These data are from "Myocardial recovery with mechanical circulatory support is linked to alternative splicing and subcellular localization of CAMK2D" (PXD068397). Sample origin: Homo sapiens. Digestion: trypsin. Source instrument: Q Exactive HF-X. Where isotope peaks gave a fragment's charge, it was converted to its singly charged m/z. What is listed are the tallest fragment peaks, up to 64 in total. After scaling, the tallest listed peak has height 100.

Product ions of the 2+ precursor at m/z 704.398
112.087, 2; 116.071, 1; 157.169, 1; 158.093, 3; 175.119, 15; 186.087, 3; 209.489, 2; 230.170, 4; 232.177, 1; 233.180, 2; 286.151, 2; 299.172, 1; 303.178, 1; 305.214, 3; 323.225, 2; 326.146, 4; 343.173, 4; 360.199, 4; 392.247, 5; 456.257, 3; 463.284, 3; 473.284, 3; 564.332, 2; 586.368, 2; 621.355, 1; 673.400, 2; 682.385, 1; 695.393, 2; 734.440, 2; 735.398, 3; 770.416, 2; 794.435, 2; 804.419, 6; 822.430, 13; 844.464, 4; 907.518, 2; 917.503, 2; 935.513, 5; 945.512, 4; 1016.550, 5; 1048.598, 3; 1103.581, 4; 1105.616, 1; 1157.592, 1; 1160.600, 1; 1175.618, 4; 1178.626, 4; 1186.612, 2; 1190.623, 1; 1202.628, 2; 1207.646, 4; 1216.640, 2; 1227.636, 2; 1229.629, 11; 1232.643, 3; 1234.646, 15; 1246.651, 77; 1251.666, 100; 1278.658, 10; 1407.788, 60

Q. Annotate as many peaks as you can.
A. 112.087 is immonium R-NH3 | 158.093 is y1-NH3 | 175.119 is y1 | 286.151 is y2-NH3 | 299.172 is LGQ internal | 303.178 is y2 | 305.214 is intact tag | 343.173 is y3-NH3 | 360.199 is y3 | 392.247 is b1 | 456.257 is y4-NH3 | 463.284 is b2 | 473.284 is y4 | 564.332 is b3 | 586.368 is y5 | 621.355 is b4 | 673.400 is y6 | 695.393 is prec-H2O++ | 735.398 is b5 | 770.416 is y7-NH3 | 794.435 is a6 | 804.419 is b6-H2O | 822.430 is b6 | 844.464 is y8 | 907.518 is a7 | 917.503 is b7-H2O | 935.513 is b7 | 945.512 is y9 | 1016.550 is y10 | 1048.598 is b8 | 1105.616 is b9 | 1216.640 is b10-NH3 | 1407.788 is prec

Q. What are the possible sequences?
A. [TMTpro]-SATGNSILGQR, 0.99

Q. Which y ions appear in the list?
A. y1, y2, y3, y4, y5, y6, y8, y9 and y10.